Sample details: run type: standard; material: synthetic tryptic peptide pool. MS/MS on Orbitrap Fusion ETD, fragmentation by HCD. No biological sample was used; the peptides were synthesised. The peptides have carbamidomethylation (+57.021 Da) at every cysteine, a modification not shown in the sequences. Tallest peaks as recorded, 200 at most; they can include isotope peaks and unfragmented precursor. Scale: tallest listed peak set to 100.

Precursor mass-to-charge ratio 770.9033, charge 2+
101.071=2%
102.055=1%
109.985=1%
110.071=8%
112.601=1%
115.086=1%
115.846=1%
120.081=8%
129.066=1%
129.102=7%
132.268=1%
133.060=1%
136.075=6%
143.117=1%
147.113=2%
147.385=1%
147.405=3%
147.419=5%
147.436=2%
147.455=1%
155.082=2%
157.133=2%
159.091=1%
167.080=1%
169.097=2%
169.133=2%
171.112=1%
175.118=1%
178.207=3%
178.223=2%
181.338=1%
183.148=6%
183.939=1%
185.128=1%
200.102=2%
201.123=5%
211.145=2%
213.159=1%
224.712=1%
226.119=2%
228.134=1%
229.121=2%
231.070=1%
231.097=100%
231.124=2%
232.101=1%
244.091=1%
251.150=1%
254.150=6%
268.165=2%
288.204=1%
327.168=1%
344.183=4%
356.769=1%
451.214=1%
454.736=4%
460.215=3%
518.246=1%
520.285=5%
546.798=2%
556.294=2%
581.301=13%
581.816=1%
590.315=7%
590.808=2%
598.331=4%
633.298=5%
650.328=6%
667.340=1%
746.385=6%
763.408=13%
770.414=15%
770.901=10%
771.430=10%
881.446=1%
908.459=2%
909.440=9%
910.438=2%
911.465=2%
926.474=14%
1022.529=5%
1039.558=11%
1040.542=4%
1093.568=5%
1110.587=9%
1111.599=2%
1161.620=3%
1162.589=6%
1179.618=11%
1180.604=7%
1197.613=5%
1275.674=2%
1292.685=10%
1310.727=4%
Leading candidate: QAEIAHLYIASLPD 99%
Backbone bonds with an ion: 8 of 13
Measured neutral mass: 1539.792 Da
Termini: one end was not made by the enzyme
Order not fixed by the main ion series: Q1-A2, E3-H6, P13-D14
Peaks accounted for: a1 101.071, imm. E 102.055, imm. H 110.071, imm. Y 136.075, int(IA-CO) 157.133, int(LP-CO) 183.148, int(IA) 185.128, b2 200.102, int(SL) 201.123, int(LP) 211.145, y2 231.097, y2 isotope 232.101, int(HL) 251.150, y3 344.183, b8-H2O++ 454.736, b9++ 520.285, b10-H2O++ 546.798, b11-H2O++ 590.315, b11-NH3++ 590.808, b6-NH3 633.298, b6 650.328, b7-NH3 746.385, b7 763.408, prec++ 770.901, b8-H2O 908.459, b8-NH3 909.440, b8-NH3 isotope 910.438, b8 926.474, b9-NH3 1022.529, b9 1039.558, b10-NH3 1093.568, b10 1110.587, b10 isotope 1111.599, b11-H2O 1179.618, b11-NH3 1180.604, b11 1197.613, b12-H2O 1292.685, b12 1310.727